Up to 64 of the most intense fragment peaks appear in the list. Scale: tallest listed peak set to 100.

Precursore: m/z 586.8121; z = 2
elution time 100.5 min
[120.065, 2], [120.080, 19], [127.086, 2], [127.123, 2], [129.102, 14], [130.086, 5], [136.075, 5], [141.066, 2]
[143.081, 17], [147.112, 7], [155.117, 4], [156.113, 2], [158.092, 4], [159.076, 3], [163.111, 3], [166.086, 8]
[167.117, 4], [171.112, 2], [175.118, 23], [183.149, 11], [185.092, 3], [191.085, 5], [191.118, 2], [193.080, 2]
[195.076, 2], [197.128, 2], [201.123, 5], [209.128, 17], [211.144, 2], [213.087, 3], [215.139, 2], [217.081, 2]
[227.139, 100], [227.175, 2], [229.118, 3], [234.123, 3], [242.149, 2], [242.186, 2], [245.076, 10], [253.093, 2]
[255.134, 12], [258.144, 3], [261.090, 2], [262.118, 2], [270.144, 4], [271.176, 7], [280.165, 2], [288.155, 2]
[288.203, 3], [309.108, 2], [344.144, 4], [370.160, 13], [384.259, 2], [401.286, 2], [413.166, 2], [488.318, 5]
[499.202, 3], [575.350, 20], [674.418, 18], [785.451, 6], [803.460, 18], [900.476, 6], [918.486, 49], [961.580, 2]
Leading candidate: (+26)-DIDEVSSLLR - 85%
Error: +1.0 ppm | Bonds covered: 8 of 9 | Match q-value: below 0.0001 | Order not shown by the fragments: D1-I2
Peaks accounted for:
158.092,y1-NH3+
175.118,y1+
201.123,int SL
217.081,int DE-CO
227.139,a2+
227.175,int LL
229.118,int ID
245.076,int DE
255.134,b2+
270.144,int SSL-H2O
271.176,y2-NH3+
288.155,int SSL
288.203,y2+
344.144,int DEV
370.160,b3+
384.259,y3-NH3+
401.286,y3+
488.318,y4+
499.202,b4+
575.350,y5+
674.418,y6+
785.451,y7-H2O+
803.460,y7+
900.476,y8-H2O+
918.486,y8+

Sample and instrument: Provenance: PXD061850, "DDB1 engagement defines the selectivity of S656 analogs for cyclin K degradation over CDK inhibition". Sample source (organism): Homo sapiens. Sample details: strain: OCI-AML5; material: cells. Protease: trypsin. Tandem mass spectra were obtained on Q Exactive HF by means of HCD fragmentation.